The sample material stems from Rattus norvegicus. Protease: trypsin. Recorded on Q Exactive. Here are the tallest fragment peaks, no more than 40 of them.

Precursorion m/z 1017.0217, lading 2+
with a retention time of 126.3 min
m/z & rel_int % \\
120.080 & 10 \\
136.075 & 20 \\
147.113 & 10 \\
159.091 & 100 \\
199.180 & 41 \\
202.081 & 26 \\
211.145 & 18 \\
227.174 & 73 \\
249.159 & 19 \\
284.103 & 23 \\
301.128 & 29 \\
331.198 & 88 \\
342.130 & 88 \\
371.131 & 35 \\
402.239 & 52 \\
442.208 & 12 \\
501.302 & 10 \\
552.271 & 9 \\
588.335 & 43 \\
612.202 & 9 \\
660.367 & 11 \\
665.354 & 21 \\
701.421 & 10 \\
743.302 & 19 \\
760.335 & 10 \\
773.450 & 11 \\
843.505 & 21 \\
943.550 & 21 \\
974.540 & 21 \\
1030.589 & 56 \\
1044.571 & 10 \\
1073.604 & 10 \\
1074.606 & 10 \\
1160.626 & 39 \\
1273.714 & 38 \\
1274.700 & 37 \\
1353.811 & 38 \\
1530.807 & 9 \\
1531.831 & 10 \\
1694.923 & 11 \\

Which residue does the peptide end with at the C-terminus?
Lysine [K].

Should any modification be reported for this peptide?
No, none to report.

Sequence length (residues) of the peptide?
20 residues in total.

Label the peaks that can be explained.
* 147.113 = y1 +K
* 331.198 = y3 +PS
* 402.239 = y4 +A
* 501.302 = y5 +V
* 588.335 = y6 +S
* 701.421 = y7 +L
* 843.505 = y9 +AA
* 974.540 = y10 +M
* 1073.604 = y11 +V
* 1160.626 = y12 +S
* 1273.714 = y13 +I
* 760.335 = b7
* 371.131 = b3-H2O
* 743.302 = b7-NH3
* 199.180 = int. II-CO
* 202.081 = int. NS
* 227.174 = int. II
* 301.128 = int. WN
* 159.091 = immonium W
* 1074.606 = y11 13C

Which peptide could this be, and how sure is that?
{"DSWNSGIISVMAALSVAPSK": 0.99}

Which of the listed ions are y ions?
y1, y3, y4, y5, y6, y7, y9, y10, y11, y12 and y13.

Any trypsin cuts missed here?
No site was missed.

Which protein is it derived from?
MICOS complex subunit MIC13 (Micos13, M0R719), residues 83 to 102.

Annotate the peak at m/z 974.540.
You are looking at y10 at m/z 974.540, which corresponds to the last 10 residues (MAALSVAPSK), charge 1+.